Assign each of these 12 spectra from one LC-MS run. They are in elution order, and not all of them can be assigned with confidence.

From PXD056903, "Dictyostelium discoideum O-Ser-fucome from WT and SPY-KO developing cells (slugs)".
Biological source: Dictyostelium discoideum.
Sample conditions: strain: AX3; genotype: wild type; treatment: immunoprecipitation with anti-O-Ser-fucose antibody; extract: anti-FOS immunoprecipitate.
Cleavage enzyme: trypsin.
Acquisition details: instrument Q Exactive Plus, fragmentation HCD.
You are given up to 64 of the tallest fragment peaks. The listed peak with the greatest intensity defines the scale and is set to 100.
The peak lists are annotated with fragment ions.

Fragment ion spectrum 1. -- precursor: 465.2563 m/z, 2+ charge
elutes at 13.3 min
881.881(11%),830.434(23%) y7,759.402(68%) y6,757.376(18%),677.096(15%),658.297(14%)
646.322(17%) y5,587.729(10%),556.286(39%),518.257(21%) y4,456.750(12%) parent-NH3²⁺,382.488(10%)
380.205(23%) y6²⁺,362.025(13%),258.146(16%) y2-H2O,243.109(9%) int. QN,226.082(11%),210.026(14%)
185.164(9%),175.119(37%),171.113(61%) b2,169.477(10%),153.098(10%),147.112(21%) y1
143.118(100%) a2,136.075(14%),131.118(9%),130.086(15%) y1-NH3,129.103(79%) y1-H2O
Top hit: VALQNQEK (confidence 90%)
Precursor error: +0.3 ppm
Explained intensity: 65%
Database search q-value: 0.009
Residues whose order the peaks leave open: N5-E7

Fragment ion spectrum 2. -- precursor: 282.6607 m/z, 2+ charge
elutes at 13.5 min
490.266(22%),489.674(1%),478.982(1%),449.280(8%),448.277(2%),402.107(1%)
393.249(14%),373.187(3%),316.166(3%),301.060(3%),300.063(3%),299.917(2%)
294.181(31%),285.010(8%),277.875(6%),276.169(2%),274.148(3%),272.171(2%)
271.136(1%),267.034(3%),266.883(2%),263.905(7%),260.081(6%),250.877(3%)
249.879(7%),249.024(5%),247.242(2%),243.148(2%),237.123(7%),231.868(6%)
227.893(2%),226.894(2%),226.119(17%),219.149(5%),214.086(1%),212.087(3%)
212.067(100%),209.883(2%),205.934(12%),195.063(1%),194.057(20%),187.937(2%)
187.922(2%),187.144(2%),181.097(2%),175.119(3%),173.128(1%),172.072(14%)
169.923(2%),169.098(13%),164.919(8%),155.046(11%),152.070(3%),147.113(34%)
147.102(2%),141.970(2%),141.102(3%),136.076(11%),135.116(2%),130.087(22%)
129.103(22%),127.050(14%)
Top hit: not identified

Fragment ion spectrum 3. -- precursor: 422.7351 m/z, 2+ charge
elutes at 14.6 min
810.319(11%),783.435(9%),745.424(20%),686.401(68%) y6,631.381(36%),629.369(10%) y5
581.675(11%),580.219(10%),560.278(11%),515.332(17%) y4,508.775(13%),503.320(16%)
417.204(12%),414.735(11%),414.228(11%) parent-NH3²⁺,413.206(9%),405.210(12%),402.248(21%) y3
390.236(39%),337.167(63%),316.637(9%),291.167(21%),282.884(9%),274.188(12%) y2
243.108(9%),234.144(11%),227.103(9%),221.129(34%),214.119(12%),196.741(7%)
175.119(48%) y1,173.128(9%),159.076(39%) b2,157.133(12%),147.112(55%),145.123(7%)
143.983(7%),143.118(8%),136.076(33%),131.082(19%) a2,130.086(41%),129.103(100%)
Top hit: ASGNLQVR (confidence 95%)
Precursor error: -0.7 ppm
Explained intensity: 27%
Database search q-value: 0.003
Residues whose order the peaks leave open: A1-S2

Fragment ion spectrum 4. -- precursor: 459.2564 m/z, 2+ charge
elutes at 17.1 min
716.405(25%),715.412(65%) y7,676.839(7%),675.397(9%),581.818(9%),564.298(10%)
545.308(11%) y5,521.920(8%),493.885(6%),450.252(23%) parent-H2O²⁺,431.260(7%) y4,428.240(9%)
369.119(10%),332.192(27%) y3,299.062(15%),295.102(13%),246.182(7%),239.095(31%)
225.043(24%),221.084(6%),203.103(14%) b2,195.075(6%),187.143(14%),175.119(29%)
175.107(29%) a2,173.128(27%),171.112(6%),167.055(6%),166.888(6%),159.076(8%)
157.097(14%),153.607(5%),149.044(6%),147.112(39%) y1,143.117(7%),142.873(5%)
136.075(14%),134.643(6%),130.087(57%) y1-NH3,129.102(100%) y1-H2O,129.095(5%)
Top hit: TTGLNVGQK (confidence 85%); else something else (confidence 15%)
Precursor error: +0.5 ppm
Explained intensity: 51%
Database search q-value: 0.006
Residues whose order the peaks leave open: G3-L4, G7-Q8

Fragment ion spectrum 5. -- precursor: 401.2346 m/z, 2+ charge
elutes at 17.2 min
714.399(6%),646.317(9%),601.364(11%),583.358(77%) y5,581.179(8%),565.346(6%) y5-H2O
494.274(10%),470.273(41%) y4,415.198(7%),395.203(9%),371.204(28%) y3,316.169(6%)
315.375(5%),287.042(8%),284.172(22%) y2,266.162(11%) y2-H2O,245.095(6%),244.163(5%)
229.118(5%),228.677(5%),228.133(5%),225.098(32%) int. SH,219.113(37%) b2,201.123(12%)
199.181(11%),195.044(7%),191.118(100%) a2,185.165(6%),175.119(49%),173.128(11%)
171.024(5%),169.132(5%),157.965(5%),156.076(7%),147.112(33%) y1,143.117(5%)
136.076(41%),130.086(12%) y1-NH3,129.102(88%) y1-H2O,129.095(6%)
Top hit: AFLVSHK (confidence 90%)
Precursor error: +0.2 ppm
Explained intensity: 64%
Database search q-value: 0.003
Residues whose order the peaks leave open: A1-F2

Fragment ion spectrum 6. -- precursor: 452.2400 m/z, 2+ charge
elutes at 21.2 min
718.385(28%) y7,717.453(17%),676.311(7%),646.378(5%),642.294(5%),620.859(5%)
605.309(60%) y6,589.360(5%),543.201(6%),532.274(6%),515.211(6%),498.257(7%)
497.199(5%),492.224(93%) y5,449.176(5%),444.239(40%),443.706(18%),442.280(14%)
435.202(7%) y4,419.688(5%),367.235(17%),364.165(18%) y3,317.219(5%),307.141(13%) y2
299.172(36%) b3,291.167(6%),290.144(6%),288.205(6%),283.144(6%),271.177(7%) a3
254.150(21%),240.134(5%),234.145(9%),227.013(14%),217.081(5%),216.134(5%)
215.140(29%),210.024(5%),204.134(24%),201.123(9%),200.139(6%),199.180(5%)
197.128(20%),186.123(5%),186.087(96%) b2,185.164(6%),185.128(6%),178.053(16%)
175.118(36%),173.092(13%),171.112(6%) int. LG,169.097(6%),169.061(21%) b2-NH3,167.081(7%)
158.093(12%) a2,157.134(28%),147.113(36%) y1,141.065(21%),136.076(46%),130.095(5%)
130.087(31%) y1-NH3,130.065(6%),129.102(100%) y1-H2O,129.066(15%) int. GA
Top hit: ANLLGAGC[Carbamidomethyl]K (confidence 98%)
Precursor error: +1.2 ppm
Explained intensity: 51%
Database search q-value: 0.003
Residues whose order the peaks leave open: A1-N2

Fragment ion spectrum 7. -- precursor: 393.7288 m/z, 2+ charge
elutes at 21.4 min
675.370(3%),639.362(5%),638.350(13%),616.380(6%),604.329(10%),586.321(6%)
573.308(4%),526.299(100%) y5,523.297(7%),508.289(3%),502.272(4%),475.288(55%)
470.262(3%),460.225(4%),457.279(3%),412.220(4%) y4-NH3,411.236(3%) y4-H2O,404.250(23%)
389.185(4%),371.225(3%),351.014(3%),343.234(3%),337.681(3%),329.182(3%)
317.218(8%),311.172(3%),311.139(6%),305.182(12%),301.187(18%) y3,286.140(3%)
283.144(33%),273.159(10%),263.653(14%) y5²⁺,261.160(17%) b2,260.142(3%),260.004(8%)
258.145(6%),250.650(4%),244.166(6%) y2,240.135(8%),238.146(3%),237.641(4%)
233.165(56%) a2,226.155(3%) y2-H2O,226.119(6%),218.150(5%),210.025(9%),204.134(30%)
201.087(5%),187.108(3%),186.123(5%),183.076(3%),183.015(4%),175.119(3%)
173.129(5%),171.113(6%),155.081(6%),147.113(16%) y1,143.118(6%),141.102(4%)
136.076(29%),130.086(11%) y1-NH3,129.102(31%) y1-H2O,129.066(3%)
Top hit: FLPQGPK (confidence 50%); else something else (confidence 50%)
Probable co-eluting peptide: MKEIAEASLGK, charge 3, m/z 392.88; its peaks: 204.134 y2, 260.142 b2, 317.218 y3, 389.185 b3, 404.250 y4, 475.288 y5, 502.272 b4, 573.308 b5, 604.329 y6, 675.370 y7

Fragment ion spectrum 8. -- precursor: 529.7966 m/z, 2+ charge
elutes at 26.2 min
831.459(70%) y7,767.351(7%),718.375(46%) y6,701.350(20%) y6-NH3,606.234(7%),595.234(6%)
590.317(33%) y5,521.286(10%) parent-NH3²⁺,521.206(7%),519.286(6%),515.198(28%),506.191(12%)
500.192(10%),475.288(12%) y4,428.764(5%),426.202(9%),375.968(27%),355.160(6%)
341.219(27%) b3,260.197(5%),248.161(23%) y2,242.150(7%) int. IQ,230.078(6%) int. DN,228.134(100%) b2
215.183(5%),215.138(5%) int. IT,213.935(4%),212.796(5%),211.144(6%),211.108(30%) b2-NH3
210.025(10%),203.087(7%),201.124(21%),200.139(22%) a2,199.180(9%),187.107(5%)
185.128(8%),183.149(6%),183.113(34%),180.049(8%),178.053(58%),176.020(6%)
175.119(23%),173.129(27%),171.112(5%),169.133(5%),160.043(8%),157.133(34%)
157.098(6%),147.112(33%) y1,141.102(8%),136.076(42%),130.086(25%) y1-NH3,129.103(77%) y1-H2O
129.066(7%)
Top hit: LNIQDNITK (confidence 95%)
Precursor error: +1.8 ppm
Explained intensity: 53%
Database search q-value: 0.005
Residues whose order the peaks leave open: L1-N2, N6-I7

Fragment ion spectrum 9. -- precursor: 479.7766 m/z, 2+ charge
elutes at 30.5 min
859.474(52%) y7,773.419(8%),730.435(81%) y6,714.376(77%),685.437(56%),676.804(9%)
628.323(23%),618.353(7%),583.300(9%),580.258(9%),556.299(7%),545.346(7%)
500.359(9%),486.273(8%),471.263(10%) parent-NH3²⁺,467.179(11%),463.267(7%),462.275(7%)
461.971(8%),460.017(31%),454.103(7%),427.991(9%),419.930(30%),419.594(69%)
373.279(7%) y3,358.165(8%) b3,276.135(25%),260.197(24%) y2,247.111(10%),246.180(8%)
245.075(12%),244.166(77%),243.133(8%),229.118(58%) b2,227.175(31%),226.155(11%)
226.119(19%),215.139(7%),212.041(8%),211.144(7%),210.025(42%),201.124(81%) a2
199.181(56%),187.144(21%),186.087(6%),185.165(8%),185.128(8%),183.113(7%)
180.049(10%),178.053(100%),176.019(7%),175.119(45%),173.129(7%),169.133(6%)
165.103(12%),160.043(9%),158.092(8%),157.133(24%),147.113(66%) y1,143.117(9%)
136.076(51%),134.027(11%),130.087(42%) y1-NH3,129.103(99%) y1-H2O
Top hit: VEEDLILK (confidence 85%); else something else (confidence 15%)
Precursor error: +0.4 ppm
Explained intensity: 33%
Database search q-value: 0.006
Residues whose order the peaks leave open: D4-L5

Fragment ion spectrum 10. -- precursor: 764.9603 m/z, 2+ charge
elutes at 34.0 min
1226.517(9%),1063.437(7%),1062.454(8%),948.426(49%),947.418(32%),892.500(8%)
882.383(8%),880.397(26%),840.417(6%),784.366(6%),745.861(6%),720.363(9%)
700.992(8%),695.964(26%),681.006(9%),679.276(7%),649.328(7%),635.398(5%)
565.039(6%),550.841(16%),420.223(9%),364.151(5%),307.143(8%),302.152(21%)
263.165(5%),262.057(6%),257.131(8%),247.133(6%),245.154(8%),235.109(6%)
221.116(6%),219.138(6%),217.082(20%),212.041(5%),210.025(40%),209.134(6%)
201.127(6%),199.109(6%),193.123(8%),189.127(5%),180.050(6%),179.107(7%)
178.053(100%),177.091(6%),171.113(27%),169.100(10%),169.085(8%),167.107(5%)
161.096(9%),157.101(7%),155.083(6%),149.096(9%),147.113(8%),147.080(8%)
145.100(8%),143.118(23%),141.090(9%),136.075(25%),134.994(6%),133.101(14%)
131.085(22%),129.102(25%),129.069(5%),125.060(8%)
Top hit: no reliable match

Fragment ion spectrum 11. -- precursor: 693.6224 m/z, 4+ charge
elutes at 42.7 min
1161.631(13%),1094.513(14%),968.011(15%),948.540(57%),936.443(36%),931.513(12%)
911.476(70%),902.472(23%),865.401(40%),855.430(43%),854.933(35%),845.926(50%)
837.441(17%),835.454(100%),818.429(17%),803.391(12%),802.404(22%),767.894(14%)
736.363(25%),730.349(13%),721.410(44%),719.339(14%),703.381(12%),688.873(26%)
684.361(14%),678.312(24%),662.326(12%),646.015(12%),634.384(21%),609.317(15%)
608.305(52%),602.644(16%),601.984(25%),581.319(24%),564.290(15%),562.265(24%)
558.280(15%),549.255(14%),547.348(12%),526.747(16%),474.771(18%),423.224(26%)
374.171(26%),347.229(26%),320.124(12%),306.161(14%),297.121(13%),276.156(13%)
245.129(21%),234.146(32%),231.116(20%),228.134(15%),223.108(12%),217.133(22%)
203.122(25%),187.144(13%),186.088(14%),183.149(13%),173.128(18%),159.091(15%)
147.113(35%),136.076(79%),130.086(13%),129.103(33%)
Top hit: unassigned
Some peaks fit a peptide that may have been co-isolated: KKPISSTFNASPFESSIINSSSILSK, charge 4, m/z 693.12; its peaks: 147.113 y1, 234.146 y2, 347.229 y3, 547.348 y5, 721.410 y7, 835.454 y8, 948.540 y9, 1161.631 b11

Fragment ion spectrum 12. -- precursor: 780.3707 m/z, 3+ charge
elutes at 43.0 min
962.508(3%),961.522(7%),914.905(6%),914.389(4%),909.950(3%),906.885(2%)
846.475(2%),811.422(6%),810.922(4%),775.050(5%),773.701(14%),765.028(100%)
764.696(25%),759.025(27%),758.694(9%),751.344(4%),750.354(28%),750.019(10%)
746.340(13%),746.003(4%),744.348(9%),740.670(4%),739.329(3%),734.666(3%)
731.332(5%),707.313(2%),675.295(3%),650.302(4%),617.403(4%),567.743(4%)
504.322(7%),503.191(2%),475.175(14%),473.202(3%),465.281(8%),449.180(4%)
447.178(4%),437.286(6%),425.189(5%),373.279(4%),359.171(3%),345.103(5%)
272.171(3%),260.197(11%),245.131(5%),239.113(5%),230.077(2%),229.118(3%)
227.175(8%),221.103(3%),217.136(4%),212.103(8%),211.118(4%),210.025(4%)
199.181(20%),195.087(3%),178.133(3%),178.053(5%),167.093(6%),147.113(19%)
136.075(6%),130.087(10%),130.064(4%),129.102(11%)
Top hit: no confident match